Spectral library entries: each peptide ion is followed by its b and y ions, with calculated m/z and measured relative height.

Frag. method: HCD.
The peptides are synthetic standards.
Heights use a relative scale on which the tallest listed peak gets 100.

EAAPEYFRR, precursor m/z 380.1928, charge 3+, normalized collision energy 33
175.119	24	y1
201.087	2	b2
239.648	1	y3++
321.180	28	y4++
385.701	42	y5++
434.227	100	y6++
469.746	25	y7++
478.288	3	y3
505.264	5	y8++
641.352	5	y4
770.394	4	y5

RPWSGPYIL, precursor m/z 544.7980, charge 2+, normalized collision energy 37
132.102	25	y1
245.186	14	y2
254.161	6	b2
292.651	2	b5++
341.177	12	b6++
440.240	3	b3
527.273	3	b4
584.294	68	b5
681.347	7	b6
844.410	100	b7
957.494	8	b8

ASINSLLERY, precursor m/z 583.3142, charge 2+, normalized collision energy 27
159.076	18	b2
182.081	12	y1
272.160	16	b3
338.182	9	y2
386.203	6	b4
447.738	3	y7++
467.225	20	y3
473.235	6	b5
492.777	2	b9++
504.280	12	y8++
580.309	44	y4
586.320	3	b6
693.393	26	y5
780.425	47	y6
894.468	100	y7
984.547	3	b9
1007.552	21	y8

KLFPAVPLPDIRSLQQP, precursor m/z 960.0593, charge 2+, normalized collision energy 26
116.071	2	y1
242.186	3	b2
244.129	2	y2
389.255	39	b3
557.345	8	b5
632.356	8	y11++
656.413	96	b6
681.891	2	y12++
753.466	2	b7
765.936	19	y14++
838.498	7	b15++
839.470	33	y15++
841.489	40	y7
866.550	10	b8
902.528	46	b16++
1053.569	15	y9
1078.630	19	b10
1166.653	4	y10
1263.706	100	y11
1362.774	3	y12
1433.811	3	y13
1530.864	11	y14

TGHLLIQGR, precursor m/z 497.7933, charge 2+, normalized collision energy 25
175.119	2	y1
232.140	4	y2
296.135	39	b3
360.199	11	y3
409.219	24	b4
418.759	100	y7++
447.269	11	y8++
473.283	28	y4
522.303	17	b5
586.367	48	y5
635.388	7	b6
699.451	37	y6

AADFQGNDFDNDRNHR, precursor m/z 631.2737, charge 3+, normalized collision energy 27
143.081	11	b2
175.119	4	y1
258.108	23	b3
291.665	1	y4++
405.177	4	b4
406.200	7	y6++
463.713	2	y7++
533.235	3	b5
537.247	13	y8++
582.322	3	y4
594.761	5	y9++
651.782	8	y10++
680.293	100	y11++
744.322	42	y12++
811.392	2	y6
817.856	32	y13++
875.370	47	y14++
910.888	4	y15++

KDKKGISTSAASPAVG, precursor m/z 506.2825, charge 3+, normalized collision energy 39
175.108	80	y2
244.129	23	b2
246.145	1	y3
343.198	7	y4
372.224	11	b3
429.756	2	b8++
473.272	12	b9++
508.790	46	b10++
544.309	60	b11++
587.825	100	b12++
636.351	13	b13++
637.359	2	y14++
670.425	13	b6
671.870	23	b14++
757.457	9	b7
858.504	4	b8
945.536	5	b9
1016.573	11	b10
1087.611	15	b11
1174.643	13	b12

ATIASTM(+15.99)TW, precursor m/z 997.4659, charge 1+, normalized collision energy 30
286.176	67	b3
306.145	100	y2
357.213	87	b4
453.180	67	y3
545.293	27	b6
554.228	40	y4

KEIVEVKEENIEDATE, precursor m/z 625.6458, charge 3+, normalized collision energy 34
148.060	100	y1
249.108	43	y2
258.145	8	b2
371.229	13	b3
470.297	12	b4
542.798	3	b9++
599.340	13	b5
599.819	11	b10++
656.361	8	b11++
698.408	20	b6
720.883	5	b12++
778.396	19	b13++
809.396	1	y14++
813.915	1	b14++
826.503	2	b7
864.439	1	b15++
1084.589	2	b9

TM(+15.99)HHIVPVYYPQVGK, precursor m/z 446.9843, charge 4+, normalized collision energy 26
147.113	6	y1
204.134	8	y2
264.661	39	y5++
303.203	23	y3
318.650	2	b5++
346.192	4	y6++
368.184	13	b6++
416.710	38	b7++
431.261	9	y4
466.245	57	b8++
523.208	4	b4
528.314	100	y5
547.776	36	b9++
629.308	3	b10++
636.292	8	b5
691.377	6	y6
735.361	34	b6
854.441	2	y7
931.482	36	b8
1094.545	6	b9

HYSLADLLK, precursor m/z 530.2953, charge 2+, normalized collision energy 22
147.113	32	y1
260.197	11	y2
301.130	100	b2
373.281	28	y3
388.162	4	b3
400.701	4	b7++
457.243	3	b8++
461.766	2	y8++
501.246	3	b4
559.345	4	y5
672.429	4	y6
687.310	23	b6
759.461	62	y7
800.394	14	b7
913.478	17	b8
922.524	41	y8